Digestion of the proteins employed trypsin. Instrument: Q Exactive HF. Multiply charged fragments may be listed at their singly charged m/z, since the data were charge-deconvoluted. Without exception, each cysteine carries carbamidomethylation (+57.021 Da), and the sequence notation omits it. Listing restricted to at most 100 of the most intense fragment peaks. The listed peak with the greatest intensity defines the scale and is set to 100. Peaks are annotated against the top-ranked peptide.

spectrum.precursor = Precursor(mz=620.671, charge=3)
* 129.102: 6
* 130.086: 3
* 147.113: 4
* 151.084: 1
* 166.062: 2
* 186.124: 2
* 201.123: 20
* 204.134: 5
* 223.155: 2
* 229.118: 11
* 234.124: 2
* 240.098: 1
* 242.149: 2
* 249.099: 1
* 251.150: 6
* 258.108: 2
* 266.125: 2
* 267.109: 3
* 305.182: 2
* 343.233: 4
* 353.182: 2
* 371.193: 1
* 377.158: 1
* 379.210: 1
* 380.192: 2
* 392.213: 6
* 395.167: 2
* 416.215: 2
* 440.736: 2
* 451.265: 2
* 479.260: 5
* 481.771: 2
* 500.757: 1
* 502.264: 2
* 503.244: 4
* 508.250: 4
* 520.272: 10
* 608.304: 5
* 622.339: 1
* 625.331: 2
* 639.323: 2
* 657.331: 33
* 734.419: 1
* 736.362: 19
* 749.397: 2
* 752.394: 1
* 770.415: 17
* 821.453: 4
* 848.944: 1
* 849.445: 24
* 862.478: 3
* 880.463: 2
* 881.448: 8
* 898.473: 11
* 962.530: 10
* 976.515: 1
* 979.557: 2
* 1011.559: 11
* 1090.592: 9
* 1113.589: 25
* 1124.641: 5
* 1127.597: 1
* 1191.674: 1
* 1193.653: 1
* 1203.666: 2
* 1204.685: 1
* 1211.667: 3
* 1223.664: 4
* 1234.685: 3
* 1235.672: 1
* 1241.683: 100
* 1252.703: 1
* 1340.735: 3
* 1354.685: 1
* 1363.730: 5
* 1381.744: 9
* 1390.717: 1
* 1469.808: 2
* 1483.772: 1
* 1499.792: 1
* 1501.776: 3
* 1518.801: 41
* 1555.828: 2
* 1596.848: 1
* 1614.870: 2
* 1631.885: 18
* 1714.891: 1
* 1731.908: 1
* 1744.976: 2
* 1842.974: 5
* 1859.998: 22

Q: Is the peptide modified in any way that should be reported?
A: No modification to report.

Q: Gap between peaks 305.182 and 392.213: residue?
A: The interval measures 87.031 and matches serine (S), residue mass 87.032.

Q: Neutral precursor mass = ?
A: 1858.991 Da, which is the difference m/z − 1.00728 multiplied by 3.

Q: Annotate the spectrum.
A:
1518.801,y13
657.331,y6
849.445,b7
1859.998,parent
201.123,a2
736.362,b6
1631.885,y14
770.415,y7
898.473,y8
229.118,b2
1011.559,y9
962.530,b8
520.272,y5
1090.592,b9
1381.744,y12
881.448,y8-17
251.150,int. LH
392.213,y4
129.102,y1-18
479.260,b4
204.134,y2
1124.641,y10
608.304,b5
1363.730,y12-18
508.250,int. LHEQ
503.244,y5-17
821.453,a7
147.113,y1
130.086,y1-17
1501.776,y13-17
1234.685,y11-18
267.109,int. HE
1340.735,b11
305.182,y3
880.463,y8-18
502.264,y5-18
1744.976,y15
380.192,int. LHE
266.125,int. HQ
451.265,a4
242.149,int. QL
639.323,y6-18
1614.870,y14-17
258.108,int. EQ
395.167,int. HEQ
223.155,int. LH-28
1555.828,b13
481.771,b8^2+
1203.666,b10
440.736,y8-18^2+
353.182,int. EQL-18
186.124,y2-18
1252.703,y11
379.210,int. QIH
1235.672,y11-17
240.098,int. EQ-18
377.158,int. HEQ-18
249.099,int. HE-18
371.193,int. EQL
848.944,b15-17^2+

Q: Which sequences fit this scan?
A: DILHEQLLQIHQSTGK
Estimated confidence: 99%

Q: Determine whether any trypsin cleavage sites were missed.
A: The peptide contains none.

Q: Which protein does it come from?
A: ABC uptake transporter, ATP-binding protein (NVIE_024160, A0A060HT69), residues 196 to 211.